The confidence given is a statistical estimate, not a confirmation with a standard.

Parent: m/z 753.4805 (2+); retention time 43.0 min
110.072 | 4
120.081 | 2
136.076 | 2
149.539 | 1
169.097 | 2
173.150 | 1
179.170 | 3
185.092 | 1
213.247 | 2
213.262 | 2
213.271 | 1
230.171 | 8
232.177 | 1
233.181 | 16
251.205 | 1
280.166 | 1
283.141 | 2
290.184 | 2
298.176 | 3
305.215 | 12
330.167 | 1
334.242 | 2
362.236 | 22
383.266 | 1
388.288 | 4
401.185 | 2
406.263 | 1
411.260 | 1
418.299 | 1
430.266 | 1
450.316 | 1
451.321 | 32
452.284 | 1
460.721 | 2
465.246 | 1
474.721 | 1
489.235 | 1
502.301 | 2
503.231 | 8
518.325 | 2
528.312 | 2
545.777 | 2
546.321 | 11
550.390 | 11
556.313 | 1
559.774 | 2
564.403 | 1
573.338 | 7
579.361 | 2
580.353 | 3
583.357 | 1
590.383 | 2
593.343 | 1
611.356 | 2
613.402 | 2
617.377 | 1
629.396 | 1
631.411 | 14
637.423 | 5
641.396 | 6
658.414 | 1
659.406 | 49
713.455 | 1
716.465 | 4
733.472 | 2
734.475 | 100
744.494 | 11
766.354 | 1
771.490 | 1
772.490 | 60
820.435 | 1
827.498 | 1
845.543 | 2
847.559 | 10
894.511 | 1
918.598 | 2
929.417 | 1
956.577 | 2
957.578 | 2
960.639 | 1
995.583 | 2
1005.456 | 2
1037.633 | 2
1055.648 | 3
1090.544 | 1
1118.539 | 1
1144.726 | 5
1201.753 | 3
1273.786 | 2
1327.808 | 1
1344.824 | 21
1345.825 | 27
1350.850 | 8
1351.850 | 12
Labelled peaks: 451.321 (y1), 550.390 (y2), 637.423 (y3), 734.475 (y4), 847.559 (y5), 960.639 (y6), 1144.726 (y8), 362.236 (b1), 546.321 (b3), 659.406 (b4), 772.490 (b5), 956.577 (b7), 1055.648 (b8), 716.465 (y4-H2O), 528.312 (b3-H2O), 641.396 (b4-H2O), 1037.633 (b8-H2O), 334.242 (a1), 518.325 (a3), 631.411 (a4), 744.494 (a5), 185.092 (int PS), 280.166 (int PSL-H2O), 298.176 (int PSL), 411.260 (int PSLI), 305.215 (cleaved tag), 957.578 (b7 M+1)
ID: (tmtpro)-GPSLIPSVK(tmtpro)
Certainty: 0.99
Alternatives: none in contention
Modified residues: a TMTpro tag on the N-terminus and a TMTpro tag on K9
Molecular formula: C57[13C]14H122N12[15N]4O18
Mass error: -0.6 ppm
Explained intensity: 65%
Bonds covered: 7 of 8
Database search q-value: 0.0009
Protein: Enhancer of polycomb homolog 1 (EPC1, Q9H2F5)
Location: 187-195
Precursor neutral mass: 1504.946 Da
Order taken from the database: P2-S3

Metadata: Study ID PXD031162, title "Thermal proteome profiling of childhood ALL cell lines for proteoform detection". Source organism: Homo sapiens. Recorded for this sample: material: cells; health: childhood B cell precursor acute lymphoblastic leukemia; extract: soluble protein after heat treatment; fraction: 57. The enzyme used for digestion was trypsin. Data were collected with HCD fragmentation on Q Exactive HF.